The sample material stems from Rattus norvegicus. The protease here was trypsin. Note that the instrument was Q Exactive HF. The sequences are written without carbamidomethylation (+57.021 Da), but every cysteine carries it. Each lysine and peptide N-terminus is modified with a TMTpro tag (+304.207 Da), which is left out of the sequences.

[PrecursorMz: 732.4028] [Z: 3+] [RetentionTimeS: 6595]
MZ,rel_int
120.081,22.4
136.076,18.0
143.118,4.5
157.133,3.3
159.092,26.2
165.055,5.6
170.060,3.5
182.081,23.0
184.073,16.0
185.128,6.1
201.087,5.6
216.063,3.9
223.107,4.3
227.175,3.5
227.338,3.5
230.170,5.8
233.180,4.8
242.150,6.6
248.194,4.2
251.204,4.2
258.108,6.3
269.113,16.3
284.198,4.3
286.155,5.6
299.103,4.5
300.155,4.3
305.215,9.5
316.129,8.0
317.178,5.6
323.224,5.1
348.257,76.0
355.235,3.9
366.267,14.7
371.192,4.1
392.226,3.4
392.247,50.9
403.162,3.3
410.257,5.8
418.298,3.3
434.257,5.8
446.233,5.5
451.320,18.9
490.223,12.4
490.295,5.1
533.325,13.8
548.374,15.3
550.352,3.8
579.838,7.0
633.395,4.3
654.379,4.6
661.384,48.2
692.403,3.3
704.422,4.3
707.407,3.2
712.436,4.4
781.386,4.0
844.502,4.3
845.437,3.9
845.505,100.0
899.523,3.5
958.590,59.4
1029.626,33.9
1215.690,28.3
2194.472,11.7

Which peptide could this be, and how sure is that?
EVQALIAEGIALVWESY, probability 99%

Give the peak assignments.
136.08	imm Y
157.13	internal AL-CO
159.09	imm W
182.08	y1
185.13	internal AL
201.09	internal AE
227.18	internal LI
242.15	internal GIA
258.11	internal AEG
269.11	y2
284.20	internal ALV
286.16	internal VW
300.16	internal EGI
305.22	whole tag
316.13	internal WE
355.24	internal GIAL
371.19	internal IAEG
403.16	internal WES
434.26	b1
533.33	b2
633.40	a3
661.38	b3
845.51	b5
958.59	b6
1029.63	b7
1215.69	b9

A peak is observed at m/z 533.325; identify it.
The peak at m/z 533.325 is assigned to b2, which represents the first 2 residues (EV), charge 1+.

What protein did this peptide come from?
Cytoplasmic dynein 1 heavy chain 1 (Dync1h1, P38650), residues 809 to 825; number of other genes with the same peptide: 1.